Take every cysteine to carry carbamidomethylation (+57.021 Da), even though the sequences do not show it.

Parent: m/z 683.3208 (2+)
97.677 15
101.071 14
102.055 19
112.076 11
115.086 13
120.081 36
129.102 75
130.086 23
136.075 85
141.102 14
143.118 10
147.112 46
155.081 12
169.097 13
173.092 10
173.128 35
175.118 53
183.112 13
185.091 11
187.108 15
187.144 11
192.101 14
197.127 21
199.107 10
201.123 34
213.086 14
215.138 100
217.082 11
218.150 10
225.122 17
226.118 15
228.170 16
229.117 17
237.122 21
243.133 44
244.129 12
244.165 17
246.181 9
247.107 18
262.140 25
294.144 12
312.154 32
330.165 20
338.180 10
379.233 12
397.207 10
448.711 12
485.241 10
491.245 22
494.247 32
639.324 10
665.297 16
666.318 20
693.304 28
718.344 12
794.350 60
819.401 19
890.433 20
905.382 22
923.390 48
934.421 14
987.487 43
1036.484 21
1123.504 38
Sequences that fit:
#1 ELSLETSDSQEK [0.99]
Elemental formula: C55H92N14O26 | Theoretical neutral mass: 1364.6307 Da | Precursor error: -2.7 ppm | Intensity explained: 42%
Fragment annotation:
ion	m/z
imm Q	101.071
a1	102.055
y1-H2O	129.102
y1-NH3	130.086
y1	147.112
a2	215.138
b2-H2O	225.122
b2	243.133
b3-H2O	312.154
b3	330.165
y4	491.245
y6	693.304
y7	794.350
y8-H2O	905.382
y8	923.390
y9	1036.484
y10	1123.504

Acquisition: Protease: trypsin. Acquisition details: instrument Q Exactive Plus, fragmentation HCD.